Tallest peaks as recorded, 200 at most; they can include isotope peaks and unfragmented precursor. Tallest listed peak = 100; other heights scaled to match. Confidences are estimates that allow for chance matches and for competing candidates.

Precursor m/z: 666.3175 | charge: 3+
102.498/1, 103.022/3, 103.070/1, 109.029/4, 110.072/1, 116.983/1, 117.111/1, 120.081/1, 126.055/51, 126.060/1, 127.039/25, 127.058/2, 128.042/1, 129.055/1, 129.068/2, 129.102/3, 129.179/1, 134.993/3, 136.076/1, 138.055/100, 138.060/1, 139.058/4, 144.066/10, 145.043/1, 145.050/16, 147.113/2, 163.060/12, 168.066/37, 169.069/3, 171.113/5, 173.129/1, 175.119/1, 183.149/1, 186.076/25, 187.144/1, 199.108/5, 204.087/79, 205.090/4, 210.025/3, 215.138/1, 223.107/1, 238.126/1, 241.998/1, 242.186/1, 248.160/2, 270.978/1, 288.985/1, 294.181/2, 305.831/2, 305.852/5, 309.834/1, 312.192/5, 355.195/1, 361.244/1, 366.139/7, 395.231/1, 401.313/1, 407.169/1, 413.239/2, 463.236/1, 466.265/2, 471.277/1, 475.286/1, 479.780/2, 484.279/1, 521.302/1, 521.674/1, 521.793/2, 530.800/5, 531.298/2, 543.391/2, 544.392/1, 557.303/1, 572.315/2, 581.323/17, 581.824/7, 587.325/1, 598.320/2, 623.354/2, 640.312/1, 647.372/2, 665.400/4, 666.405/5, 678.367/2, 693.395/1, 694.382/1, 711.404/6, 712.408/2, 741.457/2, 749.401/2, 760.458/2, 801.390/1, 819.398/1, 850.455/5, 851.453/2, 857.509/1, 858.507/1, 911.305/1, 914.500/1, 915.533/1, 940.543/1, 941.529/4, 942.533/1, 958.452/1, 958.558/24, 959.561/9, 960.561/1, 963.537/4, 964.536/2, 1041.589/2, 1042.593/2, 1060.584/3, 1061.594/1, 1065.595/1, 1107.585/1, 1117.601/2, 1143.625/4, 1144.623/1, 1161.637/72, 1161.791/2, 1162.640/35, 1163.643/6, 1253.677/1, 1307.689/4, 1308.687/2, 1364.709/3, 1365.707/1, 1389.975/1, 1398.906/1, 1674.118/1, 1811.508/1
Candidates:
#1 TPLTAN[+1038.3751]ITK 90%
Mods: an N-glycan of composition HexNAc2Hex3Fuc1 on N6; Theoretical neutral mass: 1995.9246 Da; Intensity explained: 67%; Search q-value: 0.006; Order not shown by the fragments: none
Identified fragments: {"129.102": "y1-H2O", "138.055": "ox HexNAc fragment", "139.058": "ox HexNAc fragment M+1", "144.066": "ox HexNAc fragment", "147.113": "y1", "168.066": "ox HexNAc-2H2O", "169.069": "ox HexNAc-2H2O M+1", "171.113": "a2", "186.076": "ox HexNAc-H2O", "187.144": "int. LT-CO", "199.108": "b2", "204.087": "ox HexNAc", "205.090": "ox HexNAc M+1", "215.138": "int. LT", "248.160": "y2", "294.181": "b3-H2O", "312.192": "b3", "361.244": "y3", "366.139": "ox HexHexNAc", "413.239": "b4", "466.265": "b5-H2O", "475.286": "y4", "479.780": "Y0++", "484.279": "b5", "581.323": "Y1++", "581.824": "Y1++ M+1", "598.320": "b6", "647.372": "y6", "694.382": "b7-NH3", "711.404": "b7", "712.408": "b7 M+1", "760.458": "y7", "857.509": "y8", "858.507": "y8 M+1", "958.558": "Y0", "959.561": "Y0 M+1", "960.561": "Y0 M+2", "1161.637": "Y1", "1162.640": "Y1 M+1", "1163.643": "Y1 M+2", "1307.689": "Y1+Fuc", "1308.687": "Y1+Fuc M+1", "1364.709": "Y2", "1365.707": "Y2 M+1"}

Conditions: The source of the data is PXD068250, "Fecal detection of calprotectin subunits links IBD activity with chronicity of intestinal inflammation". Source species: Homo sapiens. The study examines the configurations (dimers versus heterotetramer) and functions of the calprotectin subunits S100A8 and S100A9 in inflammatory bowel disease. Stool from patients with active IBD was used for co-immunoprecipitation with S100A8 or S100A9 antibodies to define their protein interaction partners, and size-exclusion fractions of stool and recombinant proteins were analysed by LC-MS/MS. Cleaved with trypsin. Fragmentation was carried out by HCD, with Orbitrap Eclipse as the instrument.